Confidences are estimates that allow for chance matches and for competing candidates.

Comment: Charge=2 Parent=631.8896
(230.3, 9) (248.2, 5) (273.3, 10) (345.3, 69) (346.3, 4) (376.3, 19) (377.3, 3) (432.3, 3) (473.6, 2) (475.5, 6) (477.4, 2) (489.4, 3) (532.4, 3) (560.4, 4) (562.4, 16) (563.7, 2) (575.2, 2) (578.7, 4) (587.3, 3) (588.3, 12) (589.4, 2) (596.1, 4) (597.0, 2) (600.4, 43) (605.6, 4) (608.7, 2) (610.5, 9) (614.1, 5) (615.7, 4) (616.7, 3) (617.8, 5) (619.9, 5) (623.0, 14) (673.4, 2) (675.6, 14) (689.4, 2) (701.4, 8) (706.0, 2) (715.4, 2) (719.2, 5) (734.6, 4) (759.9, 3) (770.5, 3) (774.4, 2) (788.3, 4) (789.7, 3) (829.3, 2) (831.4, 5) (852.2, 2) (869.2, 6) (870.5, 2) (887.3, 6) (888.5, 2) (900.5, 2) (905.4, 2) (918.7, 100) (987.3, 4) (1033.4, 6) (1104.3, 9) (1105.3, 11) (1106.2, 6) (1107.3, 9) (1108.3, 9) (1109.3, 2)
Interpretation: [TMT6plex]-N[Deamidated]SGVISVK[TMT6plex] (0.99)
Chemical formula: C50[13C]8H101N11[15N]2O17; Intensity explained: 54%; Backbone bonds with an ion: 7 of 7; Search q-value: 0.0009; Observed mass: 1261.765 Da
Ions assigned: 345.3 -> b1, 376.3 -> y1, 377.3 -> y1 M+1, 432.3 -> b2, 475.5 -> y2, 489.4 -> b3, 562.4 -> y3, 588.3 -> b4, 589.4 -> b4 M+1, 623.0 -> p-H2O²⁺, 675.6 -> y4, 701.4 -> b5, 770.5 -> b6-H2O, 774.4 -> y5, 831.4 -> y6, 870.5 -> b7-NH3, 900.5 -> y7-H2O, 918.7 -> y7

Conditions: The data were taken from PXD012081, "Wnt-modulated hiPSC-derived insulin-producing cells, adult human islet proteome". The sample comes from Homo sapiens. Recorded for this sample: run type: fraction series; material: hiPSC-derived pancreatic endocrine cells and adult pancreatic islets (mixed in TMT pool); extract: basic pH reversed-phase peptide fraction. Digestion: trypsin. Acquisition: CID on Orbitrap Fusion. Fragment m/z values are accurate only to about 0.5.